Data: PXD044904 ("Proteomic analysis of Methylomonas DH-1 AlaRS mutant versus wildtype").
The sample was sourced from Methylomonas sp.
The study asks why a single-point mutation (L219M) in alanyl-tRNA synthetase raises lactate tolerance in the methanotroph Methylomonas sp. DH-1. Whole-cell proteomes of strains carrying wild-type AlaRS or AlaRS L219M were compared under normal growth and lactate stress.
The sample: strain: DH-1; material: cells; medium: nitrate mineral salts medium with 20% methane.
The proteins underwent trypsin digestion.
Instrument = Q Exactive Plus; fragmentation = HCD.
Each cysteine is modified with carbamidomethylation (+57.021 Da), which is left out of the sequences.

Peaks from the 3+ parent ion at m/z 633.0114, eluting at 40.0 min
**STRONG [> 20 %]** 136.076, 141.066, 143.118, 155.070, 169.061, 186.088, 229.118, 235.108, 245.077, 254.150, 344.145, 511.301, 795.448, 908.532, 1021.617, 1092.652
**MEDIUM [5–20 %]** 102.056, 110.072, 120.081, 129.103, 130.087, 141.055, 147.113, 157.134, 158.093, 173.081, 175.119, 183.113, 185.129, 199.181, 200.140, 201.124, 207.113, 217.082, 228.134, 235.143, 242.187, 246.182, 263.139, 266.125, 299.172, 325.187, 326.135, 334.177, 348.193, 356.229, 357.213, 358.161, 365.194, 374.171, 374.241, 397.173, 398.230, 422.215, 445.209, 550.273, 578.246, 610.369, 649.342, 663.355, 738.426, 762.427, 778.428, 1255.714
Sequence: ANLDEVYALLGQVHQVK (near certain)
Modified residues: none | Monoisotopic mass: 1896.0105 Da | Bond coverage: 13 of 16 | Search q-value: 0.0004 | Measured neutral mass: 1896.012 Da | Residues the ladder does not order: A1-N2, D4-V6
Explained peaks:
b2: 186.088
y7: 795.448
y8: 908.532
b2-NH3: 169.061
y4: 511.301
imm(Y): 136.076
internal DE: 245.077
internal LD: 229.118
internal YA: 235.108
y9: 1021.617
internal DEV: 344.145
y10: 1092.652
y1-H2O: 129.103
imm(H): 110.072
internal LD-CO: 201.124
internal LDE: 358.161
y11: 1255.714
internal NL-CO: 200.140
y1: 147.113
y5: 610.369
internal HQ: 266.125
a2: 158.093
internal QVH: 365.194
b4-NH3: 397.173
internal VYA: 334.177
internal YA-CO: 207.113
b3: 299.172
internal YAL: 348.193
internal VY: 263.139
y3: 374.241
y1-NH3: 130.087
internal NL: 228.134
internal GQVH: 422.215
internal AL-CO: 157.134
y3-NH3: 357.213
y3-H2O: 356.229
internal VY-CO: 235.143
internal DE-CO: 217.082
internal DEV-H2O: 326.135
y6: 738.426
imm(E): 102.056
internal AL: 185.129
y7++: 398.230
y2: 246.182
y7-NH3: 778.428